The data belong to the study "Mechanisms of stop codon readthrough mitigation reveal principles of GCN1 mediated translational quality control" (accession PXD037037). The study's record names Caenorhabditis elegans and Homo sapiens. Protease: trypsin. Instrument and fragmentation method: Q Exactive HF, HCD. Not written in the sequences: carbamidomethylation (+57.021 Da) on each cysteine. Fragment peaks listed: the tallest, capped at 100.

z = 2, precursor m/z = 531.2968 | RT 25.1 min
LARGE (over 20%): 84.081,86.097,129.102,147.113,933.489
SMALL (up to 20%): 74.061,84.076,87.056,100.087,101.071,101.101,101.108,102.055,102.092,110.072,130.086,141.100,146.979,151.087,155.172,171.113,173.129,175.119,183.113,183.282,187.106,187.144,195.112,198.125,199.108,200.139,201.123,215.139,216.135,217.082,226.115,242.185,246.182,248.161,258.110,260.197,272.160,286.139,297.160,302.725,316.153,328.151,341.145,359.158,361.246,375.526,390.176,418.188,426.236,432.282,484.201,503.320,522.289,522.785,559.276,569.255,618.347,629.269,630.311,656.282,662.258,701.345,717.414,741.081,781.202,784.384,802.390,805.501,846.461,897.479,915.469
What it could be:
- KSEVDAATIK: 99%
Modified residues: none | Molecular formula: C45H80N12O17 | Calculated monoisotopic mass: 1060.5764 Da | Error: +2.5 ppm | Explained intensity: 81% | Bond coverage: 9 of 9 | Order not shown by the fragments: none
Matched peaks:
84.08,Imm-K-NH3
129.10,y_1-H2O
86.10,Imm-L/I
147.11,y_1
933.49,y_9
130.09,y_1-NH3
361.25,y_3
260.20,y_2
846.46,y_8
101.11,a_1
717.41,y_7
503.32,y_5
784.38,b_8-H2O
618.35,y_6
522.79,parent-NH3^2
701.35,b_7
286.14,internal VDA
216.14,b_2
802.39,b_8
915.47,b_9
432.28,y_4
199.11,b_2-NH3
217.08,internal SE
522.29,parent-H2O^2
198.13,b_2-H2O
630.31,b_6
187.14,internal TI-CO
74.06,Imm-T
215.14,internal TI
559.28,b_5
242.19,y_2-H2O
258.11,internal DAA
897.48,b_9-H2O
316.15,internal SEV
426.24,b_4-H2O
359.16,internal DAAT
102.06,Imm-E
328.15,b_3-NH3